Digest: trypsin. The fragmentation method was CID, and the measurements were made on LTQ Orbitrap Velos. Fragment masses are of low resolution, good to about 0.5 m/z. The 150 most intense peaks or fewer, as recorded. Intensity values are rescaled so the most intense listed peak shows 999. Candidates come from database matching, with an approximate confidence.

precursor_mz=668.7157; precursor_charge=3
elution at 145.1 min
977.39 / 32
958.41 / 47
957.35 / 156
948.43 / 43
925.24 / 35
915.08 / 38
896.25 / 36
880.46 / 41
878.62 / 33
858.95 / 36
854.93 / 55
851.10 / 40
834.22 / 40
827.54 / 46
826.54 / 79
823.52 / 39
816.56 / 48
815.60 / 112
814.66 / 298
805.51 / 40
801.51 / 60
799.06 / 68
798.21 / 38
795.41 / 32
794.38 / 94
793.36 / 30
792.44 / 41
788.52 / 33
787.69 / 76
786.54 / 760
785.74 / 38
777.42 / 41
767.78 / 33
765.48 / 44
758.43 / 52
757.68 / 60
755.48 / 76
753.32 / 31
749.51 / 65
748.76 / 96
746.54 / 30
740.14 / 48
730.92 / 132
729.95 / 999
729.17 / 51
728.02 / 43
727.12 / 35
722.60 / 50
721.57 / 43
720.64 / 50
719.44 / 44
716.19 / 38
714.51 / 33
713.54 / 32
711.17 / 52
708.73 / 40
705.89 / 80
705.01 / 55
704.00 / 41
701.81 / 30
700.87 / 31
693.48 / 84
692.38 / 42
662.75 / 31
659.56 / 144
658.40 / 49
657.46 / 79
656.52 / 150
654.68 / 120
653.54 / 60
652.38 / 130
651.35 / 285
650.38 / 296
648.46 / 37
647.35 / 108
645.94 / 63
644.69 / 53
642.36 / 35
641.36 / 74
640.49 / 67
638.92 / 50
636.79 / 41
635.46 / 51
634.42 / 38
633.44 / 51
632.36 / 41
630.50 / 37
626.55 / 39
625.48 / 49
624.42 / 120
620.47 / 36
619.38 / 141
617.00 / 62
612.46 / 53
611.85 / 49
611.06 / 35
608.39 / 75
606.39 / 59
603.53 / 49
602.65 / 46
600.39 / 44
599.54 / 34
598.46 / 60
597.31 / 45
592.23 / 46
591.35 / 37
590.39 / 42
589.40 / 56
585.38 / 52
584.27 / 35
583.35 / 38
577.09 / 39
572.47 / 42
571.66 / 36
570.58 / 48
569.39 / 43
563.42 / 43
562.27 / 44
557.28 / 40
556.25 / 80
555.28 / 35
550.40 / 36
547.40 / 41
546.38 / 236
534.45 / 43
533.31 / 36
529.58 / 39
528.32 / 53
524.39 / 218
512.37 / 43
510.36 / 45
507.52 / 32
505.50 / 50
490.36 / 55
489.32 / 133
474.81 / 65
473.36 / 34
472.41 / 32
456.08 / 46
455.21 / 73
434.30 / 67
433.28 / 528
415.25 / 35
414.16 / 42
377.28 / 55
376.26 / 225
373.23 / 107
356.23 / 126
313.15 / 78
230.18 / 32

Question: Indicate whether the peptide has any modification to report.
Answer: Modified: yes (a TMT 6/10/11-plex tag on the N-terminus, N-ethylmaleimide on C7 and a TMT 6/10/11-plex tag on K13).

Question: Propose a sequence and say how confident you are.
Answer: [TMT6plex]-ELLAVAC[Nethylmaleimide]EQFLGK[TMT6plex] (confident, 99%)

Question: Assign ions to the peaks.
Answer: 729.95 b10^2+, 786.54 b11^2+, 433.28 y2, 814.66 y12-H2O^2+ or b12^2+, 546.38 y3, 376.26 y1, 656.52 b9^2+ or b4, 647.35 b9-H2O^2+, 693.48 y4, 826.54 b6, 755.48 b5, 434.30 y2 iso1, 377.28 y1 iso1, 585.38 b3, 827.54 b6 iso1, 547.40 y3 iso1

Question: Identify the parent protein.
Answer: Flotillin-2 (Flot2, Q60634), residues 82 to 94.

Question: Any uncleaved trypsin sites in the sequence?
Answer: No missed cleavages.

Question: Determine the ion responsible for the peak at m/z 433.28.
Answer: The m/z 433.28 peak is y2, meaning the last 2 residues (GK), charge 1+.